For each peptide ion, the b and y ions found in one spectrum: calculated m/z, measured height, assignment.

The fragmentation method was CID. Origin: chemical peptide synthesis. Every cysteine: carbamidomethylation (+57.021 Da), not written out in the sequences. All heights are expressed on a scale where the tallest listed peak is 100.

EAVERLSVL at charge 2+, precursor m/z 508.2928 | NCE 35
201.087 12 b2
231.170 6 y2
300.155 10 b3
318.202 2 y3
349.695 4 b6++
358.719 7 y6++
393.211 2 b7++
408.253 34 y7++
429.198 10 b4
431.286 3 y4
442.745 9 b8++
443.771 2 y8++
587.388 100 y5
698.383 5 b6
716.430 73 y6
785.415 4 b7
815.499 21 y7
884.484 3 b8

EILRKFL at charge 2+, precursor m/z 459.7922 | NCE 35
243.134 7 b2
279.170 28 y2
282.187 2 y4++
338.729 11 y5++
394.245 100 b6++
395.271 32 y6++
407.265 7 y3
512.319 5 b4
563.366 11 y4
640.414 28 b5
676.450 33 y5
787.482 9 b6

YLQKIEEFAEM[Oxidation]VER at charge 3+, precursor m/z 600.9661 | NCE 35
175.119 6 y1
275.636 4 y4++
277.155 19 b2
304.162 23 y2
340.158 10 y5++
375.676 19 y6++
388.221 4 b6++
403.230 25 y3
405.213 9 b3
449.210 15 y7++
452.742 9 b7++
513.732 6 y8++
526.277 26 b8++
533.308 5 b4
550.265 39 y4
561.795 45 b9++
578.253 2 y9++
626.316 8 b10++
634.795 1 y10++
646.392 7 b5
679.308 79 y5
698.842 17 y11++
699.834 36 b11++
749.368 9 b12++
750.345 57 y6
762.872 100 y12++
775.435 12 b6
813.890 24 b13++
819.414 10 y13++
897.413 8 y7
904.477 23 b7
1026.456 3 y8
1051.546 13 b8
1122.583 9 b9
1251.626 2 b10